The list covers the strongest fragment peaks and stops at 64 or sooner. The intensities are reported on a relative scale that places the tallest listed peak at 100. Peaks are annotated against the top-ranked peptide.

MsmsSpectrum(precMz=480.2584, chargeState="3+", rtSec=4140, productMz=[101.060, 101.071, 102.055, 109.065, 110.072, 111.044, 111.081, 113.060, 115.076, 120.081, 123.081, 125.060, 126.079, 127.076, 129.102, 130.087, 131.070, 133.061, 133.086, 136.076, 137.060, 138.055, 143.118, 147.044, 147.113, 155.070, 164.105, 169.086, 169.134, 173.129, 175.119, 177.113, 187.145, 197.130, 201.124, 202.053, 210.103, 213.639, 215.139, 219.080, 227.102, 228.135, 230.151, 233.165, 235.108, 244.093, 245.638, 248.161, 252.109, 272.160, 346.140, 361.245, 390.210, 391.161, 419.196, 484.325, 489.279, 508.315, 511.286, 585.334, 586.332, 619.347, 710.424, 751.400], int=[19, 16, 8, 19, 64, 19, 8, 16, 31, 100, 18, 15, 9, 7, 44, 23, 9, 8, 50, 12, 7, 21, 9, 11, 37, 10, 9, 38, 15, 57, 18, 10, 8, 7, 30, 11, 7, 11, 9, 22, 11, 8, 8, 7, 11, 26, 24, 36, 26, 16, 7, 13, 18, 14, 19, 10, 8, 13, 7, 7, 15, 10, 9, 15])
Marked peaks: y1 +K 147.11, y2 +T 248.16, y3 +I 361.25, y4 +F 508.32, y6 +DQ 751.40, b2 +TV 201.12, b3 +A 272.16, b4 +M(+15.99) 419.20, y1-H2O 129.10, y1-NH3 130.09, y2-H2O 230.15, y5-NH3 619.35, b6-CH4SO 511.29, a2 173.13, internal DQF 391.16, imm. Q 101.07, imm. F 120.08
Likeliest peptide: TVAM(+15.99)VGLDQFITK
Certainty: confident, 99%
Molecular formula: C64H107N15O20S | Share of listed intensity explained: 39% | Neutral mass: 1437.753 Da

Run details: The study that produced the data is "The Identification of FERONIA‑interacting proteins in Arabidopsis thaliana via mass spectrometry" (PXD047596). Organism of origin: Arabidopsis thaliana. Digest: trypsin. Instrument: Q Exactive HF-X; fragmentation: HCD.